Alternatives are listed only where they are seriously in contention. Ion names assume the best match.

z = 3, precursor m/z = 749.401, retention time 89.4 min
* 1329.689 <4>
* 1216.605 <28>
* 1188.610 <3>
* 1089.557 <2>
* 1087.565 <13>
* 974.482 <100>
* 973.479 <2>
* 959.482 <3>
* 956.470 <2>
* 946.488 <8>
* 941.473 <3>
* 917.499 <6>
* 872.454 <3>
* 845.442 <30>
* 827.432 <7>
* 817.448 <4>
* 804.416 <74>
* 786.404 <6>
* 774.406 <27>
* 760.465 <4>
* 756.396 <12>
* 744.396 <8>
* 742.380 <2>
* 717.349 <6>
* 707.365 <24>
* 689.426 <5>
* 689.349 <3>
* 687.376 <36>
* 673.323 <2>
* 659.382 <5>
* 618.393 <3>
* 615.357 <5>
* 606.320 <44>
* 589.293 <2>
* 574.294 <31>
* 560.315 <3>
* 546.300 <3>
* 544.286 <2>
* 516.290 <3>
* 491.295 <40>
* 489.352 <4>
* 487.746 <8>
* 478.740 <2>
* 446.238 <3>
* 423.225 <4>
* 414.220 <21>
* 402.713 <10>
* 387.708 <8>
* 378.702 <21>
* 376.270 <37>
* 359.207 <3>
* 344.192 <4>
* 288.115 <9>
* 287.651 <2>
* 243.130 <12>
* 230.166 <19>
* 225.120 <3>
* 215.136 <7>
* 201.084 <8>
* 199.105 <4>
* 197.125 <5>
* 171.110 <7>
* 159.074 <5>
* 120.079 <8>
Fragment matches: 376.270 [y1+]; 491.295 [y2+]; 606.320 [y3+]; 707.365 [y4+]; 804.416 [y5+]; 402.713 [y5++]; 917.499 [y6+]; 359.207 [b1+]; 446.238 [b2+]; 574.294 [b3+]; 687.376 [b4+]; 774.406 [b5+]; 845.442 [b6+]; 974.482 [b7+]; 1087.565 [b8+]; 1216.605 [b9+]; 1329.689 [b10+]; 589.293 [y3-NH3+]; 689.349 [y4-H2O+]; 786.404 [y5-H2O+]; 756.396 [b5-H2O+]; 827.432 [b6-H2O+]; 956.470 [b7-H2O+]; 546.300 [a3+]; 659.382 [a4+]; 817.448 [a6+]; 946.488 [a7+]; 1188.610 [a9+]; 159.074 [internal-SA]; 171.110 [internal-PT-CO]; 199.105 [internal-PT]; 201.084 [internal-AE]; 215.136 [internal-EI-CO]; 225.120 [internal-EI-H2O]; 243.130 [internal-EI]; 288.115 [internal-SAE]; 230.166 [intact tag]
Potential peptides:
* (tmt)-ESQISAEIELLPTN(deam)DK(tmt) - 0.99
PTMs: a TMT 6/10/11-plex tag on the N-terminus, deamidation on N14 and a TMT 6/10/11-plex tag on K16 | Chemical formula: C92[13C]8H166N20[15N]2O35 | Explained intensity: 82% | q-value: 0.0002 | From protein: AP-2 complex subunit mu (Ap2m1, P84091) | Taxon: Mus musculus

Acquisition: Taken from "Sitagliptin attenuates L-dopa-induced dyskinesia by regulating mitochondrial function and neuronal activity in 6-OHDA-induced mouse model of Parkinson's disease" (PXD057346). Species: Mus musculus. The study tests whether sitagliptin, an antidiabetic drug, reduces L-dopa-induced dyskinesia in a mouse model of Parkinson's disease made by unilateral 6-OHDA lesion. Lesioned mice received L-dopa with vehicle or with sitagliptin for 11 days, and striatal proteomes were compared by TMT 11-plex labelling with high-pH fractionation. The sample: run type: fraction series; material: striatum; mixed conditions: vehicle + L-dopa and sitagliptin + L-dopa; fraction: fraction 05. Enzymatic digestion was performed using trypsin. Fragmentation: HCD; instrument: Orbitrap Exploris 240.